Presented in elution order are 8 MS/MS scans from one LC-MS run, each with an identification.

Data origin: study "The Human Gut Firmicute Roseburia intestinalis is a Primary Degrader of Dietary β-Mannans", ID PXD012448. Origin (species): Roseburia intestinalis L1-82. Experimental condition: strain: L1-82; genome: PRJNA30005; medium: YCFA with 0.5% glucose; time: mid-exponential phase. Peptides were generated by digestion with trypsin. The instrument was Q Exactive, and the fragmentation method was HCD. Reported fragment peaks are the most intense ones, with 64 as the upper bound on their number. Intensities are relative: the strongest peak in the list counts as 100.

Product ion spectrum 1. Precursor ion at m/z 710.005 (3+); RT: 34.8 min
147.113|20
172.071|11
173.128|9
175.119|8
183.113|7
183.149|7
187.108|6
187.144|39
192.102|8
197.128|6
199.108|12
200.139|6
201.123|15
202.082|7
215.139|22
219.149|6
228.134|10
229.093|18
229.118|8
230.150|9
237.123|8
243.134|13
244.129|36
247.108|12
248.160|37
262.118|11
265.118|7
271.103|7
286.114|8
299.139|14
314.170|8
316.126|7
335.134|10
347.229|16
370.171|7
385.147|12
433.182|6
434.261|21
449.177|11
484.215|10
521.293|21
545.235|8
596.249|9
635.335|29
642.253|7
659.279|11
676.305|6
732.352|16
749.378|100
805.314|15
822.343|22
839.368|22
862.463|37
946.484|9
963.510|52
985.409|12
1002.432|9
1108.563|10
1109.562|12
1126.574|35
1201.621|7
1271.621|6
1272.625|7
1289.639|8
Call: SGVFNGNYYYTINNSSVTK (confidence 99%)
Elemental formula: C95H138N24O32
Assigned peaks:
147.113|20 [y1+]
172.071|11 [internal NG]
173.128|9 [internal VT-CO]
175.119|8 [none]
183.113|7 [internal VT-H2O]
183.149|7 [none]
187.108|6 [internal SV]
187.144|39 [internal TI-CO]
192.102|8 [none]
197.128|6 [internal TI-H2O]
199.108|12 [none]
200.139|6 [internal IN-CO]
201.123|15 [internal VT]
202.082|7 [internal NS]
215.139|22 [internal TI]
219.149|6 [none]
228.134|10 [internal IN]
229.093|18 [internal NN]
229.118|8 [none]
230.150|9 [y2-H2O+]
237.123|8 [internal YT-CO]
243.134|13 [none]
244.129|36 [b3+]
247.108|12 [internal YT-H2O]
248.160|37 [y2+]
262.118|11 [internal FN]
265.118|7 [internal YT]
271.103|7 [none]
286.114|8 [internal NGN]
299.139|14 [none]
314.170|8 [none]
316.126|7 [internal NNS]
335.134|10 [internal GNY]
347.229|16 [y3+]
370.171|7 [none]
385.147|12 [none]
433.182|6 [internal FNGN]
434.261|21 [y4+]
449.177|11 [internal NGNY]
484.215|10 [none]
521.293|21 [y5+]
545.235|8 [b6-NH3+]
596.249|9 [none]
635.335|29 [y6+]
642.253|7 [none]
659.279|11 [b7-NH3+]
676.305|6 [b7+]
732.352|16 [y7-NH3+]
749.378|100 [y7+]
805.314|15 [none]
822.343|22 [b8-NH3+]
839.368|22 [b8+]
862.463|37 [y8+]
946.484|9 [y9-NH3+]
963.510|52 [y9+]
985.409|12 [b9-NH3+]
1002.432|9 [b9+]
1108.563|10 [y10-H2O+]
1109.562|12 [y10-H2O+ isotope]
1126.574|35 [y10+]
1201.621|7 [none]
1271.621|6 [y11-H2O+]
1272.625|7 [y11-H2O+ isotope]
1289.639|8 [y11+]

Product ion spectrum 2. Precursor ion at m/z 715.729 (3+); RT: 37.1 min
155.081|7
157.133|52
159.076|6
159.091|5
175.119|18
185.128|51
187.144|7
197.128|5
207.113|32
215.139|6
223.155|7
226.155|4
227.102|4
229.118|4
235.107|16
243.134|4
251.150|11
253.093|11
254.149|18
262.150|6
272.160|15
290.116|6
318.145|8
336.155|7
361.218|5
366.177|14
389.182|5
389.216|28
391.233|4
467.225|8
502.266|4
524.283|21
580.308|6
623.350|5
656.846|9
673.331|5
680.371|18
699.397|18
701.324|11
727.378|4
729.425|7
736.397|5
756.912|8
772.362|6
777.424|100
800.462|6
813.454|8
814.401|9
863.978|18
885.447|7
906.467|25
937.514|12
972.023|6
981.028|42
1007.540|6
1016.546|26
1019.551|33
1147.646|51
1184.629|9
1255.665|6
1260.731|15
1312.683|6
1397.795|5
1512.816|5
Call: IASFTIDHIKLEPGVYVSR (confidence 99%)
Elemental formula: C99H157N25O28
Assigned peaks:
155.081|7 [internal PG]
157.133|52 [a2+]
159.076|6 [internal AS]
159.091|5 [none]
175.119|18 [y1+]
185.128|51 [b2+]
187.144|7 [internal TI-CO]
197.128|5 [internal TI-H2O]
207.113|32 [internal SF-CO]
215.139|6 [internal TI]
223.155|7 [internal HI-CO]
226.155|4 [none]
227.102|4 [internal EP]
229.118|4 [internal ID]
235.107|16 [internal SF]
243.134|4 [internal LE]
251.150|11 [internal HI]
253.093|11 [internal DH]
254.149|18 [b3-H2O+]
262.150|6 [y2+]
272.160|15 [b3+]
290.116|6 [none]
318.145|8 [internal SFT-H2O]
336.155|7 [internal SFT]
361.218|5 [y3+]
366.177|14 [internal IDH]
389.182|5 [none]
389.216|28 [y7++]
391.233|4 [none]
467.225|8 [internal TIDH]
502.266|4 [b5-H2O+]
524.283|21 [y4+]
580.308|6 [none]
623.350|5 [y5+]
656.846|9 [none]
673.331|5 [none]
680.371|18 [y6+]
699.397|18 [y12++]
701.324|11 [none]
727.378|4 [none]
729.425|7 [none]
736.397|5 [none]
756.912|8 [y13++]
772.362|6 [none]
777.424|100 [y7+]
800.462|6 [none]
813.454|8 [y14++]
814.401|9 [none]
863.978|18 [y15++]
885.447|7 [b8+]
906.467|25 [y8+]
937.514|12 [y16++]
972.023|6 [y17-H2O++]
981.028|42 [y17++]
1007.540|6 [y18-H2O++]
1016.546|26 [y18++]
1019.551|33 [y9+]
1147.646|51 [y10+]
1184.629|9 [none]
1255.665|6 [none]
1260.731|15 [y11+]
1312.683|6 [none]
1397.795|5 [y12+]
1512.816|5 [y13+]

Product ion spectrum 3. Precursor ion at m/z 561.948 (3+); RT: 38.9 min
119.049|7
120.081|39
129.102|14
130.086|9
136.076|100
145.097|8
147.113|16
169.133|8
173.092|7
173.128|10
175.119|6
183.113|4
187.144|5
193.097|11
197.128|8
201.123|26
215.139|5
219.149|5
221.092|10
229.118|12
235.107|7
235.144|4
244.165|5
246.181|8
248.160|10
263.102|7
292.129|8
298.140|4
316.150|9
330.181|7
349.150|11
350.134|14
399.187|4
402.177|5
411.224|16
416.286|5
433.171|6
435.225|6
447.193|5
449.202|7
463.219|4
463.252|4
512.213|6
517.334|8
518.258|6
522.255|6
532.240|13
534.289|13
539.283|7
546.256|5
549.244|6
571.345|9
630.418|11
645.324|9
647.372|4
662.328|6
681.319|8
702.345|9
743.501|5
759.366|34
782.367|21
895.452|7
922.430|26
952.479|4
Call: ISDFVTVYGYQYTK (confidence 99%)
Elemental formula: C80H114N16O24
Assigned peaks:
119.049|7 [none]
120.081|39 [F immonium]
129.102|14 [y1-H2O+]
130.086|9 [y1-NH3+]
136.076|100 [Y immonium]
145.097|8 [none]
147.113|16 [y1+]
169.133|8 [none]
173.092|7 [none]
173.128|10 [a2+]
175.119|6 [none]
183.113|4 [b2-H2O+]
187.144|5 [none]
193.097|11 [internal YG-CO]
197.128|8 [none]
201.123|26 [b2+]
215.139|5 [none]
219.149|5 [none]
221.092|10 [internal YG]
229.118|12 [none]
235.107|7 [internal DF-CO]
235.144|4 [none]
244.165|5 [none]
246.181|8 [none]
248.160|10 [y2+]
263.102|7 [internal DF]
292.129|8 [internal YQ]
298.140|4 [b3-H2O+]
316.150|9 [b3+]
330.181|7 [none]
349.150|11 [internal GYQ]
350.134|14 [internal SDF]
399.187|4 [none]
402.177|5 [none]
411.224|16 [y3+]
416.286|5 [none]
433.171|6 [none]
435.225|6 [a4+]
447.193|5 [none]
449.202|7 [internal SDFV]
463.219|4 [b4+]
463.252|4 [internal VTVY]
512.213|6 [internal YGYQ]
517.334|8 [none]
518.258|6 [none]
522.255|6 [y4-NH3+]
532.240|13 [none]
534.289|13 [none]
539.283|7 [y4+]
546.256|5 [none]
549.244|6 [none]
571.345|9 [none]
630.418|11 [none]
645.324|9 [b6-H2O+]
647.372|4 [none]
662.328|6 [none]
681.319|8 [none]
702.345|9 [y5+]
743.501|5 [none]
759.366|34 [y6+]
782.367|21 [none]
895.452|7 [none]
922.430|26 [y7+]
952.479|4 [none]

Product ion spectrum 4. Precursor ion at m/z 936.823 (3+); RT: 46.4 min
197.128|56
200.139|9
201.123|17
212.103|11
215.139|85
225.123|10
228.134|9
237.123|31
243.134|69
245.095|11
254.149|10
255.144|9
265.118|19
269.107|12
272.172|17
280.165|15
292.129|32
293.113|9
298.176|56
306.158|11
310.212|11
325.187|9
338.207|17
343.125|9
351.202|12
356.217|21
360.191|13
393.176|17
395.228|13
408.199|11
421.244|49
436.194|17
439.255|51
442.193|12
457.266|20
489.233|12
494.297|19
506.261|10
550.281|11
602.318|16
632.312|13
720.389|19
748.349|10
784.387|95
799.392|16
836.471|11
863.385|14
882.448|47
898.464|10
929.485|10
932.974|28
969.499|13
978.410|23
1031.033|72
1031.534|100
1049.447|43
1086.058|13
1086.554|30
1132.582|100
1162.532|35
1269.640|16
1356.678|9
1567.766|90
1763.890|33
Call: EILTYQPVTPVPNSHPSVEGIFMPR (confidence 99%)
Elemental formula: C128H198N32O37S
Assigned peaks:
197.128|56 [internal PV]
200.139|9 [none]
201.123|17 [internal VT]
212.103|11 [internal PN]
215.139|85 [a2+]
225.123|10 [b2-H2O+]
228.134|9 [none]
237.123|31 [internal TY-CO]
243.134|69 [b2+]
245.095|11 [none]
254.149|10 [none]
255.144|9 [y2-NH3+]
265.118|19 [internal TY]
269.107|12 [none]
272.172|17 [y2+]
280.165|15 [internal PVT-H2O]
292.129|32 [internal YQ]
293.113|9 [none]
298.176|56 [internal PVT]
306.158|11 [none]
310.212|11 [none]
325.187|9 [internal QPV]
338.207|17 [b3-H2O+]
343.125|9 [none]
351.202|12 [none]
356.217|21 [b3+]
360.191|13 [none]
393.176|17 [internal TYQ]
395.228|13 [internal PVTP]
408.199|11 [none]
421.244|49 [none]
436.194|17 [internal PNSH]
439.255|51 [b4-H2O+]
442.193|12 [none]
457.266|20 [b4+]
489.233|12 [none]
494.297|19 [internal PVTPV]
506.261|10 [internal LTYQ]
550.281|11 [y4+]
602.318|16 [b5-H2O+]
632.312|13 [internal PVPNSH]
720.389|19 [y6+]
748.349|10 [none]
784.387|95 [y14++]
799.392|16 [none]
836.471|11 [none]
863.385|14 [none]
882.448|47 [y16++]
898.464|10 [none]
929.485|10 [none]
932.974|28 [y17++]
969.499|13 [none]
978.410|23 [none]
1031.033|72 [y19++]
1031.534|100 [y19++ isotope]
1049.447|43 [none]
1086.058|13 [y20-H2O++]
1086.554|30 [y20-NH3++]
1132.582|100 [y10+]
1162.532|35 [none]
1269.640|16 [y11+]
1356.678|9 [y12+]
1567.766|90 [y14+]
1763.890|33 [y16+]

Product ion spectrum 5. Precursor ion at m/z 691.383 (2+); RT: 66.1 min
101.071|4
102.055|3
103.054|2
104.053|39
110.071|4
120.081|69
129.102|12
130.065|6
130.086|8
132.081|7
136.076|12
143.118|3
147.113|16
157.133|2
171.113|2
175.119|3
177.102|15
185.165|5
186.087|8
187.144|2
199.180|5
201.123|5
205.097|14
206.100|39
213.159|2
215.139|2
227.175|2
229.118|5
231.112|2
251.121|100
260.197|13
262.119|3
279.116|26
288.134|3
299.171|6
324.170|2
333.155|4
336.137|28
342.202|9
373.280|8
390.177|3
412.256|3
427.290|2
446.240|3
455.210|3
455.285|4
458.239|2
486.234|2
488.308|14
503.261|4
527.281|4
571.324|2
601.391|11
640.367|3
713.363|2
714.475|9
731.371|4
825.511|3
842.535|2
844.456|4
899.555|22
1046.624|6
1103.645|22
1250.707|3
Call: MFGFGQLIDILK (confidence 99%)
Elemental formula: C66H104N14O16S
Assigned peaks:
101.071|4 [Q immonium]
102.055|3 [none]
103.054|2 [none]
104.053|39 [M immonium]
110.071|4 [none]
120.081|69 [F immonium]
129.102|12 [y1-H2O+]
130.065|6 [none]
130.086|8 [y1-NH3+]
132.081|7 [none]
136.076|12 [none]
143.118|3 [none]
147.113|16 [y1+]
157.133|2 [none]
171.113|2 [none]
175.119|3 [none]
177.102|15 [internal FG-CO]
185.165|5 [none]
186.087|8 [internal GQ]
187.144|2 [none]
199.180|5 [internal LI-CO]
201.123|5 [internal ID-CO]
205.097|14 [internal FG]
206.100|39 [none]
213.159|2 [none]
215.139|2 [none]
227.175|2 [internal LI]
229.118|5 [internal ID]
231.112|2 [none]
251.121|100 [a2+]
260.197|13 [y2+]
262.119|3 [internal GFG]
279.116|26 [b2+]
288.134|3 [none]
299.171|6 [internal GQL]
324.170|2 [none]
333.155|4 [internal FGQ]
336.137|28 [b3+]
342.202|9 [internal LID]
373.280|8 [y3+]
390.177|3 [internal GFGQ]
412.256|3 [internal GQLI]
427.290|2 [none]
446.240|3 [internal FGQL]
455.210|3 [none]
455.285|4 [internal LIDI]
458.239|2 [none]
486.234|2 [none]
488.308|14 [y4+]
503.261|4 [none]
527.281|4 [none]
571.324|2 [none]
601.391|11 [y5+]
640.367|3 [none]
713.363|2 [none]
714.475|9 [y6+]
731.371|4 [none]
825.511|3 [y7-NH3+]
842.535|2 [y7+]
844.456|4 [none]
899.555|22 [y8+]
1046.624|6 [y9+]
1103.645|22 [y10+]
1250.707|3 [y11+]

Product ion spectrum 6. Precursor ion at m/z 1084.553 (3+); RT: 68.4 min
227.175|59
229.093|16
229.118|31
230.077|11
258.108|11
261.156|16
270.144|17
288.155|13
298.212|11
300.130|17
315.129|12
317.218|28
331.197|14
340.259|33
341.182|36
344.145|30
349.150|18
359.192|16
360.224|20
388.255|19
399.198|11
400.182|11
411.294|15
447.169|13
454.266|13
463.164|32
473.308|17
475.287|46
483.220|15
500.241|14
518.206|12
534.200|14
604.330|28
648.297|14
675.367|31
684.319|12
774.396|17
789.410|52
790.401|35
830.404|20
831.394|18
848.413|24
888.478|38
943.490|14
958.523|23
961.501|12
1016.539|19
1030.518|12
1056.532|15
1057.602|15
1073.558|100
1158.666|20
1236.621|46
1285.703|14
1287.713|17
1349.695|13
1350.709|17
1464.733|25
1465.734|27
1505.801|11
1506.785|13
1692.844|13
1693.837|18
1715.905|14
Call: SISALDNFISINNAVDIDLYGQVNAESAGIK (confidence 99%)
Elemental formula: C142H227N37O50
Assigned peaks:
227.175|59 [none]
229.093|16 [internal NN]
229.118|31 [internal LD]
230.077|11 [internal DN]
258.108|11 [none]
261.156|16 [none]
270.144|17 [b3-H2O+]
288.155|13 [b3+]
298.212|11 [none]
300.130|17 [internal NNA]
315.129|12 [internal NAE]
317.218|28 [y3+]
331.197|14 [none]
340.259|33 [none]
341.182|36 [b4-H2O+]
344.145|30 [internal DID]
349.150|18 [internal YGQ]
359.192|16 [b4+]
360.224|20 [none]
388.255|19 [y4+]
399.198|11 [internal NNAV]
400.182|11 [internal NAVD]
411.294|15 [none]
447.169|13 [none]
454.266|13 [b5-H2O+]
463.164|32 [none]
473.308|17 [none]
475.287|46 [y5+]
483.220|15 [none]
500.241|14 [none]
518.206|12 [none]
534.200|14 [none]
604.330|28 [y6+]
648.297|14 [none]
675.367|31 [y7+]
684.319|12 [b7-NH3+]
774.396|17 [none]
789.410|52 [y8+]
790.401|35 [none]
830.404|20 [b8-H2O+]
831.394|18 [b8-NH3+]
848.413|24 [b8+]
888.478|38 [y9+]
943.490|14 [b9-H2O+]
958.523|23 [none]
961.501|12 [b9+]
1016.539|19 [y10+]
1030.518|12 [b10-H2O+]
1056.532|15 [y11-NH3+]
1057.602|15 [none]
1073.558|100 [y11+]
1158.666|20 [none]
1236.621|46 [y12+]
1285.703|14 [none]
1287.713|17 [none]
1349.695|13 [y13+]
1350.709|17 [y13+ isotope]
1464.733|25 [y14+]
1465.734|27 [y14+ isotope]
1505.801|11 [none]
1506.785|13 [none]
1692.844|13 [y16+]
1693.837|18 [y16+ isotope]
1715.905|14 [none]
Probably mixed in: QMFGAEGYEVVAINDLTSPK [z=2] - y3+ = 331.20, y7+ = 774.40, y9+ = 958.52, y12+ = 1285.70

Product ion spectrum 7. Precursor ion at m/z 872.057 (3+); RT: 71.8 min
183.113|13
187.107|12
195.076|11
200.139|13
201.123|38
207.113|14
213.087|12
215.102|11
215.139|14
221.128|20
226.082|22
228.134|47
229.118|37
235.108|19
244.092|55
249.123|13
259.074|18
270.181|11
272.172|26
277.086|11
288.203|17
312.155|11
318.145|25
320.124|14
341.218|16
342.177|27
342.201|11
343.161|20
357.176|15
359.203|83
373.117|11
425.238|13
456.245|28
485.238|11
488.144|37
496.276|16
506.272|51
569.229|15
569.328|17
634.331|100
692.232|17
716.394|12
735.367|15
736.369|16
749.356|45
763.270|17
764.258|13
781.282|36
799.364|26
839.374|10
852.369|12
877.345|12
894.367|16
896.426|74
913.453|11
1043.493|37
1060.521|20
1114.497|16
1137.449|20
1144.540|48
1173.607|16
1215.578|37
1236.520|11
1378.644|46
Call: EM[Oxidation]NDFGAINEVYATFFDGAFPSR (confidence 99%)
Elemental formula: C118H164N28O38S
Assigned peaks:
183.113|13 [none]
187.107|12 [none]
195.076|11 [none]
200.139|13 [internal IN-CO]
201.123|38 [internal EV-CO]
207.113|14 [internal YA-CO]
213.087|12 [b2-CH4SO+]
215.102|11 [none]
215.139|14 [none]
221.128|20 [internal TF-CO]
226.082|22 [internal NE-H2O]
228.134|47 [internal IN]
229.118|37 [internal EV]
235.108|19 [internal YA]
244.092|55 [internal NE]
249.123|13 [internal TF]
259.074|18 [b2-H2O+]
270.181|11 [none]
272.172|26 [none]
277.086|11 [b2+]
288.203|17 [none]
312.155|11 [none]
318.145|25 [none]
320.124|14 [internal DFG]
341.218|16 [none]
342.177|27 [y3-NH3+]
342.201|11 [none]
343.161|20 [internal NEV]
357.176|15 [internal INE]
359.203|83 [y3+]
373.117|11 [b3-H2O+]
425.238|13 [none]
456.245|28 [internal INEV]
485.238|11 [none]
488.144|37 [b4-H2O+]
496.276|16 [none]
506.272|51 [y4+]
569.229|15 [none]
569.328|17 [none]
634.331|100 [y6+]
692.232|17 [b6-H2O+]
716.394|12 [none]
735.367|15 [none]
736.369|16 [none]
749.356|45 [y7+]
763.270|17 [b7-H2O+]
764.258|13 [b7-NH3+]
781.282|36 [b7+]
799.364|26 [none]
839.374|10 [none]
852.369|12 [none]
877.345|12 [b8-NH3+]
894.367|16 [b8+]
896.426|74 [y8+]
913.453|11 [none]
1043.493|37 [y9+]
1060.521|20 [none]
1114.497|16 [none]
1137.449|20 [b10+]
1144.540|48 [y10+]
1173.607|16 [none]
1215.578|37 [y11+]
1236.520|11 [b11+]
1378.644|46 [y12+]

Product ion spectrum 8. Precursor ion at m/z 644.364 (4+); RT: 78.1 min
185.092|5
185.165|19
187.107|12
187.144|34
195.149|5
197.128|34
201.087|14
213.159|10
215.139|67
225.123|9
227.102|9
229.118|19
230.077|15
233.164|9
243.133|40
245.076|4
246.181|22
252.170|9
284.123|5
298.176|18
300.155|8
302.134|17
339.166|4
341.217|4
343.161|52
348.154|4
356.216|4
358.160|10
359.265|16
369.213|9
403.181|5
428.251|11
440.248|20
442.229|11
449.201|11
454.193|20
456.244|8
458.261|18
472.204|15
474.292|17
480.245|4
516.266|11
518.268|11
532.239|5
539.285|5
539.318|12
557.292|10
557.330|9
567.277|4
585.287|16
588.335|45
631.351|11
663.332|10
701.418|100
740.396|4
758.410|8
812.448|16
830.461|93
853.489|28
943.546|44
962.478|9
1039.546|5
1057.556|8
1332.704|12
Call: LTTAEFIDAIKELSVLELNDLVK (confidence 99%)
Elemental formula: C117H196N26O38
Assigned peaks:
185.092|5 [none]
185.165|19 [internal VL-CO]
187.107|12 [internal SV]
187.144|34 [a2+]
195.149|5 [none]
197.128|34 [b2-H2O+]
201.087|14 [internal AE]
213.159|10 [internal VL]
215.139|67 [b2+]
225.123|9 [internal EL-H2O]
227.102|9 [none]
229.118|19 [internal ID]
230.077|15 [internal ND]
233.164|9 [none]
243.133|40 [internal EL]
245.076|4 [none]
246.181|22 [y2+]
252.170|9 [none]
284.123|5 [internal TAE-H2O]
298.176|18 [b3-H2O+]
300.155|8 [internal IDA]
302.134|17 [internal TAE]
339.166|4 [none]
341.217|4 [none]
343.161|52 [internal LND]
348.154|4 [internal AEF]
356.216|4 [internal LEL]
358.160|10 [none]
359.265|16 [y3+]
369.213|9 [b4-H2O+]
403.181|5 [internal TTAE]
428.251|11 [internal DAIK]
440.248|20 [none]
442.229|11 [internal NDLV]
449.201|11 [internal TAEF]
454.193|20 [none]
456.244|8 [internal LNDL]
458.261|18 [internal KELS]
472.204|15 [internal ELND]
474.292|17 [y4+]
480.245|4 [none]
516.266|11 [b5+]
518.268|11 [none]
532.239|5 [none]
539.285|5 [none]
539.318|12 [none]
557.292|10 [none]
557.330|9 [none]
567.277|4 [none]
585.287|16 [none]
588.335|45 [y5+]
631.351|11 [none]
663.332|10 [b6+]
701.418|100 [y6+]
740.396|4 [none]
758.410|8 [b7-H2O+]
812.448|16 [y7-H2O+]
830.461|93 [y7+]
853.489|28 [none]
943.546|44 [y8+]
962.478|9 [b9+]
1039.546|5 [none]
1057.556|8 [b10-H2O+]
1332.704|12 [b12+]